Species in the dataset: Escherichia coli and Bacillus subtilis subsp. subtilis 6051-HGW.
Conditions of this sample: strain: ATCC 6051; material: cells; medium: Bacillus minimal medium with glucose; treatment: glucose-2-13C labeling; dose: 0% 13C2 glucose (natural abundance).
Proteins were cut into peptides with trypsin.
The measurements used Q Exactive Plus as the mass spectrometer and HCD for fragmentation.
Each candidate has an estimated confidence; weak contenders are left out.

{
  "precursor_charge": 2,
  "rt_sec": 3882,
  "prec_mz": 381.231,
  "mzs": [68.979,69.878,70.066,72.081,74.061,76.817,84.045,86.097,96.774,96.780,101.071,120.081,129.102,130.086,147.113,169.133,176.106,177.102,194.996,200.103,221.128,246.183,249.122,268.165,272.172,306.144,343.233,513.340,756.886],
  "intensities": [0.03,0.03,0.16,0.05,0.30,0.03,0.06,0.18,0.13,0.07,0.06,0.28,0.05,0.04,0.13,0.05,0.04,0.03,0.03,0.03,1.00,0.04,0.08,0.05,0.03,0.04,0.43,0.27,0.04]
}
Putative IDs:
- TFGLPVK [very strong, 98%]
Modified residues: none
Source protein: Leucine--tRNA ligase (leuS, P36430)
Taxon: Bacillus subtilis
Peak identities: 147.113 (y1), 246.183 (y2), 343.233 (y3), 513.340 (y5), 249.122 (b2), 306.144 (b3), 129.102 (y1-H2O), 130.086 (y1-NH3), 74.061 (a1), 221.128 (a2), 268.165 (int(GLP)), 70.066 (immonium P), 72.081 (immonium V), 86.097 (immonium L/I), 120.081 (immonium F)